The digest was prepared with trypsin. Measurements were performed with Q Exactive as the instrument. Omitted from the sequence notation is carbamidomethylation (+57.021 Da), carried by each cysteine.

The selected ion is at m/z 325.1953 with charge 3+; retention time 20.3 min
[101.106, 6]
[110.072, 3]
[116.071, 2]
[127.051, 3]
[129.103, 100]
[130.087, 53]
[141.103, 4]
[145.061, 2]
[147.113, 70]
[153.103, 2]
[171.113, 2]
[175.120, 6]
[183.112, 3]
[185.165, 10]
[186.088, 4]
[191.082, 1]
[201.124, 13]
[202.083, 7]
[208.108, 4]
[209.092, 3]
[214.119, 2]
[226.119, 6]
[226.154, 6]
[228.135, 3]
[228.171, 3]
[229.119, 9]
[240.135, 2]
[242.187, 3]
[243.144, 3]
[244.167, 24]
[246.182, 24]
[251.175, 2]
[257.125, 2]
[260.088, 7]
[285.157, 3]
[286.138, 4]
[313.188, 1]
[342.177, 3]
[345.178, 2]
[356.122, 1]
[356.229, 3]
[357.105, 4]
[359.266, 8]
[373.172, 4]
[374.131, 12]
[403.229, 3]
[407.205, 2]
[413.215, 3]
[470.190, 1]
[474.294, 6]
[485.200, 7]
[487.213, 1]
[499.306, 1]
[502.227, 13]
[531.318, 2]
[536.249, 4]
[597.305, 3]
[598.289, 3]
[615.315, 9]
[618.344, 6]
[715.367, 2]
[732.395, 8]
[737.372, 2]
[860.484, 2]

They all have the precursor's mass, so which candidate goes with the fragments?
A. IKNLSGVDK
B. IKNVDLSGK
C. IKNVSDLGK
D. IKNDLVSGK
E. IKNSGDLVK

Candidate E: IKNSGDLVK. Matched b and y ions: 6 for A, 6 for B, 6 for C, 6 for D and 11 for E.

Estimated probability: 99%
Peaks accounted for:
m/z 147.113: y1+
m/z 246.182: y2+
m/z 359.266: y3+
m/z 474.294: y4+
m/z 531.318: y5+
m/z 618.344: y6+
m/z 732.395: y7+
m/z 860.484: y8+
m/z 242.187: b2+
m/z 356.229: b3+
m/z 615.315: b6+
m/z 129.103: y1-H2O+
m/z 130.087: y1-NH3+
m/z 228.171: y2-H2O+
m/z 715.367: y7-NH3+
m/z 597.305: b6-H2O+
m/z 598.289: b6-NH3+
m/z 260.088: internal SGD
m/z 286.138: internal GDL
m/z 373.172: internal SGDL
m/z 374.131: internal NSGD
m/z 101.106: Imm-K